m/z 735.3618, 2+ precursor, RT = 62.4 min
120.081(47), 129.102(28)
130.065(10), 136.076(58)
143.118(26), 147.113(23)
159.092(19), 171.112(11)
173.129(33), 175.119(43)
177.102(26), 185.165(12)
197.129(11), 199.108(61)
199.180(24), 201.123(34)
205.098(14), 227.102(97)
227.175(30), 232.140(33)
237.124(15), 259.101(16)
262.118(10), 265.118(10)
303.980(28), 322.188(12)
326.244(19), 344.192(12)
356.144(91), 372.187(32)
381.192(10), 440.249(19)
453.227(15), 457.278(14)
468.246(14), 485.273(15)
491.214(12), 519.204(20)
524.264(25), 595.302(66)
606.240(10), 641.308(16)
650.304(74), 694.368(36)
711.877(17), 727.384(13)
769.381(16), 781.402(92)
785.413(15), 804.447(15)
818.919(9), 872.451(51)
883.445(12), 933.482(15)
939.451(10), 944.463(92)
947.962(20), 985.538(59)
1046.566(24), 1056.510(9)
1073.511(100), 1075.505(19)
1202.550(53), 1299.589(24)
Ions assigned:
y1+: 175.119
y2+: 322.188
y3+: 453.227
y4+: 524.264
y5+: 595.302
y6+: 694.368
y7+: 781.402
y8+: 944.463
y9+: 1073.511
y10+: 1202.550
y11++: 650.304
b2+: 171.112
a2+: 143.118
PE-CO internal: 199.108
PE internal: 227.102
PEE internal: 356.144
PEEY internal: 519.204
PEEYS internal: 606.240
Imm-F: 120.081
Imm-Y: 136.076
First choice: GLPEEYSVAAMFR
Est. probability: 99%
Modifications: none
Molecular formula: C66H100N16O20S
Mass error: +4.8 ppm
Intensity explained: 54%
Cleavages seen: 11 of 12
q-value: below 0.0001
From protein: Collagen alpha-1(XIX) chain (COL19A1, Q14993)
Protein positions: 95-107
Protein's organism: Homo sapiens
Likely also present: LIVVLEGASLETVK, 2+, precursor 735.94. Ions: y1+ 147.113, b2+ 227.175, b3+ 326.244, y8+ 804.447, y9+ 933.482, y10+ 1046.566

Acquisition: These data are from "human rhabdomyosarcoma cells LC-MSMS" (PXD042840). organism=Homo sapiens. The sample: strain: RD cell line; EV-A71 strain H; material: cells; medium: DMEM with 2% FBS; treatment: EV-A71 infection + vehicle (PBS); dose: MOI 0.01; time: 24 h. Peptides were generated by digestion with trypsin. Instrument: Q Exactive HF; fragmentation: HCD.